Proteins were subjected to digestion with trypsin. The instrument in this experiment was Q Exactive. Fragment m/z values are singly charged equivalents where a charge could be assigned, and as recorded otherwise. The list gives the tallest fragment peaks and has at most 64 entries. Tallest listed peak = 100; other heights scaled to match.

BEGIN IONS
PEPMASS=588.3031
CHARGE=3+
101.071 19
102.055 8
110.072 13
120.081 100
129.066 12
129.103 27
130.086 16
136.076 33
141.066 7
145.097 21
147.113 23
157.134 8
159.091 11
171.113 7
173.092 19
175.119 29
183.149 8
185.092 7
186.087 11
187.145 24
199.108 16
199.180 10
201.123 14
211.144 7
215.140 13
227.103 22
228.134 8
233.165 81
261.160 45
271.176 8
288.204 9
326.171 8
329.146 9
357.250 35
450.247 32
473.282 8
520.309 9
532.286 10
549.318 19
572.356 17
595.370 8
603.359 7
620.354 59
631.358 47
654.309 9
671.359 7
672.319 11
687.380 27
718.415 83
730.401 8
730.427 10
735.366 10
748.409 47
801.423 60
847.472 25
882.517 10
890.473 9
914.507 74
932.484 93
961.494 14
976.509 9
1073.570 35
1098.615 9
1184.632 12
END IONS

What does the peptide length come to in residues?
Residue count: 16.

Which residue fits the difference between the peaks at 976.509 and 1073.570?
A difference of 97.061 is observed; it matches proline (P), residue mass 97.053.

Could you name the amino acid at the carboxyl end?
R = arginine.

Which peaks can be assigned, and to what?
120.08 (immonium F) | 620.35 (y5) | 748.41 (y6) | 1073.57 (y9) | 450.25 (y3) | 175.12 (y1) | 847.47 (y7) | 145.10 (a2) | 173.09 (b2) | 549.32 (y4) | 101.07 (immonium Q) | 672.32 (b7-H2O) | 532.29 (y4-NH3) | 976.51 (y8) | 329.15 (b4-H2O) | 102.06 (immonium E) | 326.17 (int(PEV))

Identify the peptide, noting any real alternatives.
TASSEITPEVQAVFQR (99%)

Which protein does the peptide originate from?
Uncharacterized protein (TB927.1.2750, Q4GYU7), residues 99 to 114.

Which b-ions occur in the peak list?
b2.

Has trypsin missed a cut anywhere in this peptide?
There are none.

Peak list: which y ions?
y1, y3, y4, y5, y6, y7, y8 and y9.